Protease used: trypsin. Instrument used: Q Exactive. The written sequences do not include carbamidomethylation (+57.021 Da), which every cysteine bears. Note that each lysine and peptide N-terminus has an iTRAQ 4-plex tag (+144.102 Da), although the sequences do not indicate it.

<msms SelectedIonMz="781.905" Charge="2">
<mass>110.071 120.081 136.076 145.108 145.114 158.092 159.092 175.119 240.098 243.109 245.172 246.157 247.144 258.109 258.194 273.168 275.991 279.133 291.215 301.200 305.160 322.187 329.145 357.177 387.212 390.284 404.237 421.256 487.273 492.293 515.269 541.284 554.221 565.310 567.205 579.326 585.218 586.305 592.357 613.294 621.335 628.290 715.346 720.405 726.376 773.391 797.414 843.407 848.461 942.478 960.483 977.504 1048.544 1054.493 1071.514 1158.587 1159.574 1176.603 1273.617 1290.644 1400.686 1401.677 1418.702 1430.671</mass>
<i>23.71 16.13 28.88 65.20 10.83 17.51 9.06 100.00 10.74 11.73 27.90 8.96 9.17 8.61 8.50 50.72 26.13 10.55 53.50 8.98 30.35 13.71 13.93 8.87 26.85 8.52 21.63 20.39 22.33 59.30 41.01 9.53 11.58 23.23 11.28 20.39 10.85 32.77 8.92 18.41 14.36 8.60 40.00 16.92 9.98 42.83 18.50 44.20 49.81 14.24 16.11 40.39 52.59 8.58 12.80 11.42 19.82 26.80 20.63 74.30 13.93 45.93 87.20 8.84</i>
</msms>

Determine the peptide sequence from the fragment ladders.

The precursor appears at m/z 781.905 with charge 2+; its neutral mass is 1561.795 Da.

Take water plus a proton (19.018) as the start and read the y series from the C-terminus:
y1 175.119: +156.101 = R
y2 322.187: +147.068 = F
y3 421.256: +99.069 = V
y4 492.293: +71.037 = A
y5 621.335: +129.042 = E
y6 720.405: +99.070 = V
y7 848.461: +128.056 = Q
y8 977.504: +129.043 = E
y9 1048.544: +71.040 = A
y10 1176.603: +128.059 = Q
y11 1290.644: +114.041 = N
End of the y ladder to MH+: 272.16 = Q with the terminal +144.10

The b series is read from the N-terminus and starts from a proton (1.007):
b1 273.168: +272.161 = Q with the terminal +144.10
b2 387.212: +114.044 = N
b3 515.269: +128.057 = Q
b4 586.305: +71.036 = A
b5 715.346: +129.041 = E
b6 843.407: +128.061 = Q
b7 942.478: +99.071 = V
b8 1071.514: +129.036 = E

The peptide that matches is QNQAEQVEAVFR, with a calculated mass of 1561.797 Da.

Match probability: 99%
Fragment assignments: y1 +R (175.119); y2 +F (322.187); y3 +V (421.256); y4 +A (492.293); y5 +E (621.335); y6 +V (720.405); y7 +Q (848.461); y8 +E (977.504); y9 +A (1048.544); y10 +Q (1176.603); y11 +N (1290.644); b1 +Q (273.168); b2 +N (387.212); b3 +Q (515.269); b4 +A (586.305); b5 +E (715.346); b6 +Q (843.407); b7 +V (942.478); b8 +E (1071.514); y1-NH3 (158.092); y2-NH3 (305.160); y8-NH3 (960.483); y10-H2O (1158.587); y10-NH3 (1159.574); y11-NH3 (1273.617); b8-NH3 (1054.493); a1 (245.172); a3 (487.273); precursor-NH3^2 (773.391); int. EQ-H2O (240.098); int. NQ (243.109); int. VF (247.144); int. EQ (258.109); int. QAE (329.145); int. EQV (357.177); F immonium (120.081); whole tag (145.108)